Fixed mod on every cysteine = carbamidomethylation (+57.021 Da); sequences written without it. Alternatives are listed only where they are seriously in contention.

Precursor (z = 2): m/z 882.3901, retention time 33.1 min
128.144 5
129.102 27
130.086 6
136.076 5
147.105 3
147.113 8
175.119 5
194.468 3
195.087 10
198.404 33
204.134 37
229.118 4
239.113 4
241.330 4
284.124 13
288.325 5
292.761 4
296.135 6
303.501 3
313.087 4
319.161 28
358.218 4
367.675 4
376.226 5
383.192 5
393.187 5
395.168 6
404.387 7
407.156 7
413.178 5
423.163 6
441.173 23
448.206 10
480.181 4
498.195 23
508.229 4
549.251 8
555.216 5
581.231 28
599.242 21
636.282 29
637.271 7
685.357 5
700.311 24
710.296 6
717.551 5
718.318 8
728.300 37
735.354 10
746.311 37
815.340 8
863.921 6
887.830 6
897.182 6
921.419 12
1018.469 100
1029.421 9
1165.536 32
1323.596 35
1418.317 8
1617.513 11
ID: DSTHGTFPGEVSTEN[Deamidated]GK
Estimated confidence: 99%
Formula: C73H110N20O31 | Precursor error: +0.6 ppm | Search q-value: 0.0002 | Measured neutral mass: 1762.766 Da | Residues whose order the peaks leave open: D1-H4, G9-E10
Interpreted peaks: y1-H2O = 129.102 | y1-NH3 = 130.086 | y1 = 147.113 | internal HG = 195.087 | y2 = 204.134 | internal EV = 229.118 | internal TH = 239.113 | internal PGE = 284.124 | internal THG = 296.135 | y3 = 319.161 | internal PGEV = 383.192 | b8-H2O^2 = 413.178 | b4-H2O = 423.163 | b4 = 441.173 | y4 = 448.206 | b5-H2O = 480.181 | b5 = 498.195 | y5 = 549.251 | b6-H2O = 581.231 | b6 = 599.242 | y6 = 636.282 | a7 = 718.318 | b7-H2O = 728.300 | y7 = 735.354 | b7 = 746.311 | y9 = 921.419 | y10 = 1018.469 | b10 = 1029.421 | y11 = 1165.536 | y13 = 1323.596

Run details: The sample was prepared from Schistosoma mansoni. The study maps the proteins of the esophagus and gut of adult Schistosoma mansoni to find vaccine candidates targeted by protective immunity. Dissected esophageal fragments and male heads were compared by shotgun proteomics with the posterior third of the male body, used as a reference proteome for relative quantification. Recorded for this sample: material: esophageal fragment; time: adult, 45 days after mouse infection. Protease: trypsin.